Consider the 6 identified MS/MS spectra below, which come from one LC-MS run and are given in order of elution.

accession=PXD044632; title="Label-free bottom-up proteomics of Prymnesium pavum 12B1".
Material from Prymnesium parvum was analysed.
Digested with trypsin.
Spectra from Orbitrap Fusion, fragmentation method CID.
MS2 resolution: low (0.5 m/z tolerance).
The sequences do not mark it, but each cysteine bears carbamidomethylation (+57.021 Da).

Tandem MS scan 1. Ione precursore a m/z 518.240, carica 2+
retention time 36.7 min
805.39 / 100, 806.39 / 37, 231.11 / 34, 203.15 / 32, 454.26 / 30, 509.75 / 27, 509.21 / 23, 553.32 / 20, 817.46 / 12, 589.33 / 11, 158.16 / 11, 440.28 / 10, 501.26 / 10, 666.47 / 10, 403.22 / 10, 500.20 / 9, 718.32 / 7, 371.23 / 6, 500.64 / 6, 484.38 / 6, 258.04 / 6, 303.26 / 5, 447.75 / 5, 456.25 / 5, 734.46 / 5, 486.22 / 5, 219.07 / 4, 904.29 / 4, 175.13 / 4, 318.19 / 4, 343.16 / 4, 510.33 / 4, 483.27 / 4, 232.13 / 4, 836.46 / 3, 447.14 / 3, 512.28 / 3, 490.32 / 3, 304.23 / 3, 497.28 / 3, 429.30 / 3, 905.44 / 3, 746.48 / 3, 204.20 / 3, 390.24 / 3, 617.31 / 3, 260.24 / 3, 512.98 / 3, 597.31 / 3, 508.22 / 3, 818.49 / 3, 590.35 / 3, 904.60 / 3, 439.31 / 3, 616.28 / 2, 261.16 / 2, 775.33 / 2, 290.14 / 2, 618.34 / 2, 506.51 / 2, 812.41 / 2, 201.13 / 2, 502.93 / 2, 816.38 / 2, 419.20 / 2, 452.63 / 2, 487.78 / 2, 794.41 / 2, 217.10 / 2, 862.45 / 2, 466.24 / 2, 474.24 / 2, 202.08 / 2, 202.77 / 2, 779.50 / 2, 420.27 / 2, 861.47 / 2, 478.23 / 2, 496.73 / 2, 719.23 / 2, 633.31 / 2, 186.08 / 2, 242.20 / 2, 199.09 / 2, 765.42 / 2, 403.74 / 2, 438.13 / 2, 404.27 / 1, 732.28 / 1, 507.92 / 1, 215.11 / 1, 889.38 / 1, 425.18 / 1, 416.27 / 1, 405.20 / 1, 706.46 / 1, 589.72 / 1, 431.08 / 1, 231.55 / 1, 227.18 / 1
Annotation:
158.16 → y1-NH3
175.13 → y1
203.15 → a2
231.11 → b2
290.14 → a3
318.19 → b3
403.22 → y3
419.20 → a4
447.14 → b4
500.20 → b5-H2O or y4-H2O
501.26 → y4-NH3
509.21 → precursor-H2O^2+
589.33 → y5
718.32 → y6
719.23 → y6 13C
805.39 → y7
806.39 → y7 13C
Matches:
1) MVSEADVER, 99%
Modified residues: none
Formula: C41H70N12O17S
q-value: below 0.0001
Taxon: Prymnesium parvum
Order not shown by the fragments: M1-V2, A5-D6, V7-E8

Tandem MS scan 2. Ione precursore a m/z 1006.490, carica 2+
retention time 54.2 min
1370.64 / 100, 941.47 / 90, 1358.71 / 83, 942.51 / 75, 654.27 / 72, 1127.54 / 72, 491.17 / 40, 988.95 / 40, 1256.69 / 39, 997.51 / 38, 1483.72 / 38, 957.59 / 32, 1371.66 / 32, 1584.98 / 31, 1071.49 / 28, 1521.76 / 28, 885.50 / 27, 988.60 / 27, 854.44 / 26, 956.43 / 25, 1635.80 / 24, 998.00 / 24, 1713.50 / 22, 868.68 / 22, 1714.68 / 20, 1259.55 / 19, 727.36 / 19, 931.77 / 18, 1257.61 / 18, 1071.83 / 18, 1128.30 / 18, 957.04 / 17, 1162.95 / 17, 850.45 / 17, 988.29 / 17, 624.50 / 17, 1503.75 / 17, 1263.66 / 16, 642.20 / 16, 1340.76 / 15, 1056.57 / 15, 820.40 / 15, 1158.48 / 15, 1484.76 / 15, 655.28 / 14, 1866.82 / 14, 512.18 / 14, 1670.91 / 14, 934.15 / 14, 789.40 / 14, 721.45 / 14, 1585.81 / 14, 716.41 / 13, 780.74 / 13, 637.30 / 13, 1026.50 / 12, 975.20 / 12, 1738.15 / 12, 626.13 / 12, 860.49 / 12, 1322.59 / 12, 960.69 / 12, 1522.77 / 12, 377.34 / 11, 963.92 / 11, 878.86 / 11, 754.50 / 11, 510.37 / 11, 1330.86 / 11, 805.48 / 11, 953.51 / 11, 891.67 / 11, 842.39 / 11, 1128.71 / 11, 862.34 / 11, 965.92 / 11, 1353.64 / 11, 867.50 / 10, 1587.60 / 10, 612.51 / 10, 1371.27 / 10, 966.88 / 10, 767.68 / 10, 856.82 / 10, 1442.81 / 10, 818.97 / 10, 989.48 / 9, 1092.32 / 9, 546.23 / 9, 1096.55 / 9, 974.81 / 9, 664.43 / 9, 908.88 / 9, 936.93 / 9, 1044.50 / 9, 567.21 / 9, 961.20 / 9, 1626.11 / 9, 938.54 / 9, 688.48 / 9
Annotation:
377.34 → y3
491.17 → y4
637.30 → y5-NH3
654.27 → y5
655.28 → y5 13C
854.44 → y7
867.50 → b8-H2O
885.50 → b8
938.54 → b9-H2O
941.47 → y8
956.43 → b9
997.51 → precursor-H2O^2+
1056.57 → y9
1071.49 → b10
1127.54 → y10
1256.69 → y11
1257.61 → y11 13C
1259.55 → b12
1340.76 → b13-H2O
1353.64 → y12-NH3
1358.71 → b13
1370.64 → y12
1483.72 → y13
1484.76 → y13 13C
1503.75 → b14-H2O
1521.76 → b14
1522.77 → b14 13C
1584.98 → y14
1585.81 → y14 13C
1635.80 → b15
Matches:
1) AKVETLNEADSTVYNTEK, 99%
Modified residues: none
Formula: C85H138N22O34
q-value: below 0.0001
Taxon: Prymnesium parvum
Order not shown by the fragments: A1-E4, T16-K18

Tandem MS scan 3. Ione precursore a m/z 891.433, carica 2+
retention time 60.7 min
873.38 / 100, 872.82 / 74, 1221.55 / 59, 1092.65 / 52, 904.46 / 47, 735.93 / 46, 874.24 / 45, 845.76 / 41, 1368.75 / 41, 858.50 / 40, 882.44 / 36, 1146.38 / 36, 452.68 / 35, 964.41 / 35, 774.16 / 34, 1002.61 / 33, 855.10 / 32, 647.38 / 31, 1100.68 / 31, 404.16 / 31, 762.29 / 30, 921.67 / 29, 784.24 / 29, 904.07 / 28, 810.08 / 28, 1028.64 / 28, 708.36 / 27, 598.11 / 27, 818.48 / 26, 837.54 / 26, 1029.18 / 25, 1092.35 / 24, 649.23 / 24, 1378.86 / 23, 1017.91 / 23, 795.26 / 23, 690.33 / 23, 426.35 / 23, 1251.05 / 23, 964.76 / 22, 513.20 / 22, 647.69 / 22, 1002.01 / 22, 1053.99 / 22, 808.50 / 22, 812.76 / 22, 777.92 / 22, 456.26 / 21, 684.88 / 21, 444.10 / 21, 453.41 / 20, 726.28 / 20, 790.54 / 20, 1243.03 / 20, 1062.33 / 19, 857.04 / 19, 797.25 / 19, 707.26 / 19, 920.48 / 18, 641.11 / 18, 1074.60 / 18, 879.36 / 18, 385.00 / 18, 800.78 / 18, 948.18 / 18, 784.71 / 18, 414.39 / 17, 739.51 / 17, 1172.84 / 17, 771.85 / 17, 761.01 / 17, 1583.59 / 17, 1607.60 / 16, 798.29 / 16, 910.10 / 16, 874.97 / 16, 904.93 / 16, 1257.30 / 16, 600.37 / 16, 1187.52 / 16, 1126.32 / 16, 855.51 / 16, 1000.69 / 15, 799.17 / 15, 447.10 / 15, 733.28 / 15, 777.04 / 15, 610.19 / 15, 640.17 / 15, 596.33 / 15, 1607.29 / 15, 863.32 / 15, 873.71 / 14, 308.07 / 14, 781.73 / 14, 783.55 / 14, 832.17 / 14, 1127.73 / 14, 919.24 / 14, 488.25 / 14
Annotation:
404.16 → y3
414.39 → b5
647.38 → y6
684.88 → y13^2+
690.33 → b7
762.29 → y7
818.48 → b9
863.32 → y8
882.44 → precursor-H2O^2+
919.24 → b10
964.41 → y9
1092.65 → y11
1221.55 → y12
1368.75 → y13
1583.59 → y16
1607.60 → b17
Matches:
1) VVGSAFEGATTDGSVTQR, 99%
Modified residues: none
Formula: C74H120N22O29
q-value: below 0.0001
Taxon: Prymnesium parvum
Order not shown by the fragments: G3-A5, G8-A9, G13-V15, T16-Q17

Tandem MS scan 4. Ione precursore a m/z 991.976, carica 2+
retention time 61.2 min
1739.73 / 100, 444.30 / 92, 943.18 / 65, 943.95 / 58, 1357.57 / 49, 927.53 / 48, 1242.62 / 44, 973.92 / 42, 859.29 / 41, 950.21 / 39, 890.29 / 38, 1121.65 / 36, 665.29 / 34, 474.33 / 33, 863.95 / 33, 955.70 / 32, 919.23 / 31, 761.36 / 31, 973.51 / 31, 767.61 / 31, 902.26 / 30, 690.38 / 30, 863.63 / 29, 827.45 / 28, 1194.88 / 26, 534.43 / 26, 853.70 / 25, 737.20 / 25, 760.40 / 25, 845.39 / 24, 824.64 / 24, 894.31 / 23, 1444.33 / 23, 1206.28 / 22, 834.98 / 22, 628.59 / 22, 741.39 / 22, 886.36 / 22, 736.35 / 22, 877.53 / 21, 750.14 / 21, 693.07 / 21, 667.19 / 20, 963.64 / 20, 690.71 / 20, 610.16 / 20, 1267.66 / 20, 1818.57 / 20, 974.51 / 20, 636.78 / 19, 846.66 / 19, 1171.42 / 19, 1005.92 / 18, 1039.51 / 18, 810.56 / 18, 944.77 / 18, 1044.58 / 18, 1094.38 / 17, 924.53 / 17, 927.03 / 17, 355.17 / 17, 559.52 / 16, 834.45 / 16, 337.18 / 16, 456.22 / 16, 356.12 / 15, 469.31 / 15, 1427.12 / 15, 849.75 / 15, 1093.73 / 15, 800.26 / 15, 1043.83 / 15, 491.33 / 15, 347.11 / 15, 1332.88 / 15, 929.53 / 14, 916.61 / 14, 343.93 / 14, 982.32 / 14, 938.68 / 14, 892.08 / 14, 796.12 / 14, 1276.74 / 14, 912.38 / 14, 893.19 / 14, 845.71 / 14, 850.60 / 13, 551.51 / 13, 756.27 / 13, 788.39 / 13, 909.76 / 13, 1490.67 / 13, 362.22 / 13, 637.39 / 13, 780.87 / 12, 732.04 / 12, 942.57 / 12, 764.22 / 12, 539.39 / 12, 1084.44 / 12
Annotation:
456.22 → b4
539.39 → y5
741.39 → b7
1039.51 → b11-H2O
1084.44 → y10
1171.42 → y11
1242.62 → y12
1357.57 → y13
1739.73 → b17
Matches:
1) [-17.0265]-QKTDAVDASSAEEEPVVPK, 90%
Modified residues: cyclisation to pyroglutamate on the N-terminus
Formula: C84H135N21O34
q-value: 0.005
Taxon: Prymnesium parvum
Order not shown by the fragments: Q1-D4, A5-V6, S10-E14, P15-V17, P18-K19

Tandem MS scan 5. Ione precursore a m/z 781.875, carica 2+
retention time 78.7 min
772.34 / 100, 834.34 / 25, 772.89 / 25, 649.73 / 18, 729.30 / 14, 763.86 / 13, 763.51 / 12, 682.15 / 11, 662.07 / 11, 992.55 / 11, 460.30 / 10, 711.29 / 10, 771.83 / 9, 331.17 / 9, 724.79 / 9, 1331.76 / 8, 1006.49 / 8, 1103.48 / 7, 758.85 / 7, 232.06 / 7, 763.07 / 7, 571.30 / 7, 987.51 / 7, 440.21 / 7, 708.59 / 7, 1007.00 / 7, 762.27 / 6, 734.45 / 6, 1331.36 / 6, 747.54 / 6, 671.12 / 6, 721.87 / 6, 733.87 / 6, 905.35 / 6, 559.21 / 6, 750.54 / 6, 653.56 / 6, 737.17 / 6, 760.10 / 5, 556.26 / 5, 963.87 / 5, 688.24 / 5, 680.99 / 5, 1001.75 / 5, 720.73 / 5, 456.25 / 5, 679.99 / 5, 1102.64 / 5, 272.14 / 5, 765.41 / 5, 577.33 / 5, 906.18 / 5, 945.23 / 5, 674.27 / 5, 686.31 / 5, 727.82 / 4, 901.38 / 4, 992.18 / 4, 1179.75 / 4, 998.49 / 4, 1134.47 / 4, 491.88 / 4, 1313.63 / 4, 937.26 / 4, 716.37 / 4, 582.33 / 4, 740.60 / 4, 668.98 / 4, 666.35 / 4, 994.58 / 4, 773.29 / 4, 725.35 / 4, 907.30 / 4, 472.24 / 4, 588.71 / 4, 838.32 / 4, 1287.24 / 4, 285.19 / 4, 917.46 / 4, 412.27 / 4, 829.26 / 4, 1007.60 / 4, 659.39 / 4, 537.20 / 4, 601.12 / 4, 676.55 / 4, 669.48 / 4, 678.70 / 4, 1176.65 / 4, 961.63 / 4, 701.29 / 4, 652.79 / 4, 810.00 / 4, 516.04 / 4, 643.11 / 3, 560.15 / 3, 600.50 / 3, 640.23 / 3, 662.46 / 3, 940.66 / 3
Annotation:
232.06 → y2
331.17 → y3
440.21 → b5-H2O
460.30 → y4
571.30 → b6
640.23 → b7-H2O
662.07 → y6
711.29 → b8-H2O
729.30 → b8
772.89 → precursor-H2O^2+
834.34 → y8
901.38 → b10
905.35 → y9
992.55 → y10
1103.48 → b12
1176.65 → y12
1313.63 → b14-H2O
1331.76 → b14
Matches:
1) SAVEALSAGDMAEVGR, 99%
Modified residues: none
Formula: C63H107N19O25S
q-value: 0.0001
Taxon: Prymnesium parvum
Order not shown by the fragments: S1-E4, A5-L6, G9-D10, M11-A12, G15-R16

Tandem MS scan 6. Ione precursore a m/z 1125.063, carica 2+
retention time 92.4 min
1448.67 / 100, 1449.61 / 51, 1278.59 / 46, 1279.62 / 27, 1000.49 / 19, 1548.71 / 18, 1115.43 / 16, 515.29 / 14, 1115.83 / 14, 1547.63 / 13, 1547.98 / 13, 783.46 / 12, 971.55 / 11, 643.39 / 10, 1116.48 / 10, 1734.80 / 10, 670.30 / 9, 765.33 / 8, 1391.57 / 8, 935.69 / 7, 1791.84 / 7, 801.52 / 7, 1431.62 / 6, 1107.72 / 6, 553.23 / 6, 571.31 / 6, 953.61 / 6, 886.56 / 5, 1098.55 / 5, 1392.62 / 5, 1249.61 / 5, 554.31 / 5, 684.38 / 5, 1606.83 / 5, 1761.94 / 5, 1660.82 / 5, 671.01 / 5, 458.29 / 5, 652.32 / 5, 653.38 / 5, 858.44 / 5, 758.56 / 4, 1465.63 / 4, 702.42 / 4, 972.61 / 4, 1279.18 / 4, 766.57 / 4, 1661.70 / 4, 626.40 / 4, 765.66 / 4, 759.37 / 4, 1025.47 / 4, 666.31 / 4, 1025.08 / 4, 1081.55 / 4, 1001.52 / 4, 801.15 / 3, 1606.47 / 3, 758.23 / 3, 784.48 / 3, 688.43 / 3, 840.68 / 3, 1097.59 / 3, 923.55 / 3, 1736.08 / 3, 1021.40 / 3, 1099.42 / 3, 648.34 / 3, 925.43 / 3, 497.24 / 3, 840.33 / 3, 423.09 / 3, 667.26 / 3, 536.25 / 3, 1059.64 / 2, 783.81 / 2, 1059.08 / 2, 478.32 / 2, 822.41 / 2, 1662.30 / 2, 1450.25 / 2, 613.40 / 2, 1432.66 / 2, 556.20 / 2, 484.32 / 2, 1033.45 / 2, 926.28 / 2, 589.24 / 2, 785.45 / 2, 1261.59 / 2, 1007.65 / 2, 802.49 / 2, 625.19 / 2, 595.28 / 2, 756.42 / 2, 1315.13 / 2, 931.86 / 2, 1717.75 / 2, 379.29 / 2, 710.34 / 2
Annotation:
458.29 → y4
497.24 → y5-H2O
515.29 → y5
571.31 → b6-H2O
589.24 → b6
626.40 → y6-NH3
643.39 → y6
684.38 → b7-H2O
702.42 → b7
765.33 → y14-H2O^2+
783.46 → b8-H2O
801.52 → b8
802.49 → b8 13C
858.44 → b9
886.56 → y8
953.61 → b10-H2O
971.55 → b10
972.61 → b10 13C
1000.49 → y9
1001.52 → y9 13C
1097.59 → y10-H2O
1098.55 → y10-NH3
1099.42 → y10-NH3 13C
1115.43 → y10
1115.83 → precursor-H2O^2+
1249.61 → b12
1261.59 → y11-NH3
1278.59 → y11
1391.57 → y12
1392.62 → y12 13C
1448.67 → y13
1449.61 → y13 13C
1547.63 → y14
1606.83 → b15
1660.82 → y15
1661.70 → y15 13C
1717.75 → b16-NH3
1734.80 → b16
1761.94 → y16
1791.84 → b17
Matches:
1) LSTGETLVGLYDNQDQGPITK, 99%
Modified residues: none
Formula: C97H157N25O36
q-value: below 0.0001
Taxon: Prymnesium parvum
Order not shown by the fragments: L1-E5, Q14-D15, P18-K21